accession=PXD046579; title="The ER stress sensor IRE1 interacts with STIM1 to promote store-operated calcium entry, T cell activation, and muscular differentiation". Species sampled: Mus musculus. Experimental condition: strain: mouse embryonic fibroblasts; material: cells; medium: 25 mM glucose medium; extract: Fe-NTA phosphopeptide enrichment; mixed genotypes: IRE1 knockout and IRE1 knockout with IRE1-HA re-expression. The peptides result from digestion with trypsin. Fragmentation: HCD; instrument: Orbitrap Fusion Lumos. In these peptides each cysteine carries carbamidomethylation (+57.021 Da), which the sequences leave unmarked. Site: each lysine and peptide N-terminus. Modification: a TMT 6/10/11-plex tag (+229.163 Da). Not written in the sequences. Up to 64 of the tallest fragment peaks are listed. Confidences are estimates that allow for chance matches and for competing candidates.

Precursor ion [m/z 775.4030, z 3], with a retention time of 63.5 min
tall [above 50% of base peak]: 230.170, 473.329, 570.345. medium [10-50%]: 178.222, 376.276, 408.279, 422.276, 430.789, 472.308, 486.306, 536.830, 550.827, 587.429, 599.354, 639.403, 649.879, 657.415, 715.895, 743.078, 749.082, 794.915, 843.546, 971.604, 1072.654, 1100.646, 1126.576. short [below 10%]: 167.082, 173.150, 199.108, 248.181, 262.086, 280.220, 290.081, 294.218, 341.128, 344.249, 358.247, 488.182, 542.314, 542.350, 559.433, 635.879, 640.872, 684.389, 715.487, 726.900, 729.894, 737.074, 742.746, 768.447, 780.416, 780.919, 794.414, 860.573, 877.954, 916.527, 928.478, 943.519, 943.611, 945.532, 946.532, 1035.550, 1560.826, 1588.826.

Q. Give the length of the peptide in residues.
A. Residues: 13.

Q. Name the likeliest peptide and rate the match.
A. KQQQEPTCEPS(ph)PK
Assignment confidence: 0.99
Other possibilities: -

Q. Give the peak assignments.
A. y2 (473.33), tag ion (230.17), y4-H3PO4 (639.40), b5 2+ (550.83), b4 2+ (486.31), b5 (1100.65), y1 (376.28), b3 2+ (422.28), b1 (587.43), b6 2+ (599.35), b4 (971.60), y8-H3PO4 (1126.58), b3 (843.55), b9 2+ isotope (794.92), b7 2+ (649.88), a5 (1072.65), b2 2+ (358.25), y3-H3PO4 (542.35), b2 (715.49), b9 2+ (794.41), b8 2+ (729.89), y6-H3PO4 (928.48), int(CE) (290.08), int(TC) (262.09), p-H3PO4 3+ (742.75), b1 2+ (294.22), a4 (943.61), b7-H2O 2+ (640.87), int(PT) (199.11), a1 (559.43), y5-H3PO4 (768.45), int(EPTC) (488.18), b5-NH3 2+ (542.31)

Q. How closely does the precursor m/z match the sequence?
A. The expected m/z is 775.4023, making the error +0.9 ppm.

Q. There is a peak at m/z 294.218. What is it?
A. At m/z 294.218 the ion is b1 2+, which denotes the first residue (K), charge 2+.

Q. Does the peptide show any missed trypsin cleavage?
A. The sequence shows 1: after K1.

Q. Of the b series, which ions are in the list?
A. b1, b2, b3, b4, b5, b6, b7, b8 and b9.